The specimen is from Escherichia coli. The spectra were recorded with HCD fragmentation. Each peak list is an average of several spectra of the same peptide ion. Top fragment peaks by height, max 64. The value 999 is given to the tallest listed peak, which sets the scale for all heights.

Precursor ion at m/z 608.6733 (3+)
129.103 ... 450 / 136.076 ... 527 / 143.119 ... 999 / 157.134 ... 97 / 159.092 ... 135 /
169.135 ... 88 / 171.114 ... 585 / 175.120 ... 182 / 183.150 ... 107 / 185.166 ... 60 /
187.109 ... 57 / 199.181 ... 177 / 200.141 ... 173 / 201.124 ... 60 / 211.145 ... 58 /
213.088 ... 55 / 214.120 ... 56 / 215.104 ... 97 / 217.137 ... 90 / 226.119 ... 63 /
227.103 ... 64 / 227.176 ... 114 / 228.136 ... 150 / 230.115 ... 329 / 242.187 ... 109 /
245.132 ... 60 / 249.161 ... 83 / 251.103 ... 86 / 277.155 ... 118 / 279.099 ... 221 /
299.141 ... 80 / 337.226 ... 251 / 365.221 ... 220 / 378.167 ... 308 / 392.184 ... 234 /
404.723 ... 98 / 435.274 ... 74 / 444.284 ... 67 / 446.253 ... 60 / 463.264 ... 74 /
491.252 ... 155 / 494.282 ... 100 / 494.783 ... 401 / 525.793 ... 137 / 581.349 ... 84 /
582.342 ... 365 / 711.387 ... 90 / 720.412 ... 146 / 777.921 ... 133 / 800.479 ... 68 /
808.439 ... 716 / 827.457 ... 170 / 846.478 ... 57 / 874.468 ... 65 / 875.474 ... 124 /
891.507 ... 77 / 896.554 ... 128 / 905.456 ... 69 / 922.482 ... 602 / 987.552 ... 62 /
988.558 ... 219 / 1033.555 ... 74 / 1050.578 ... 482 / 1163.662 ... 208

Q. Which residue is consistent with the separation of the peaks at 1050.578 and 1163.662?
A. It works out to 113.084, which fits leucine or isoleucine (L/I) (residue mass 113.084).

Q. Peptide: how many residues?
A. 15 residues in total.

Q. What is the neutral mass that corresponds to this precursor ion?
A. 1822.998 Da, from (m/z − 1.00728) × 3.

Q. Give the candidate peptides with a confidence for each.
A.
  AVVDYLIKNPEFFIR, 0.99

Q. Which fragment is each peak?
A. 175.120 is y1 | 435.274 is y3 | 582.342 is y4 | 711.387 is y5 | 808.439 is y6 | 404.723 is y6²⁺ | 922.482 is y7 | 1050.578 is y8 | 525.793 is y8²⁺ | 1163.662 is y9 | 720.412 is y11²⁺ | 777.921 is y12²⁺ | 827.457 is y13²⁺ | 171.114 is b2 | 905.456 is y7-NH3 | 1033.555 is y8-NH3 | 143.119 is a2 | 242.187 is a3 | 187.109 is internal VD-CO | 199.181 is internal LI-CO | 215.104 is internal VD | 227.103 is internal PE | 227.176 is internal LI | 249.161 is internal YL-CO | 251.103 is internal DY-CO | 277.155 is internal YL | 279.099 is internal DY | 378.167 is internal VDY | 392.184 is internal DYL | 491.252 is internal VDYL | 136.076 is immonium Y

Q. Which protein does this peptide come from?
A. Uncharacterized protein YigA (yigA, P23305), residues 19 to 33.

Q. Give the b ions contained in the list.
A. b2.

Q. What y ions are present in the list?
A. y1, y3, y4, y5, y6, y7, y8, y9, y11, y12 and y13.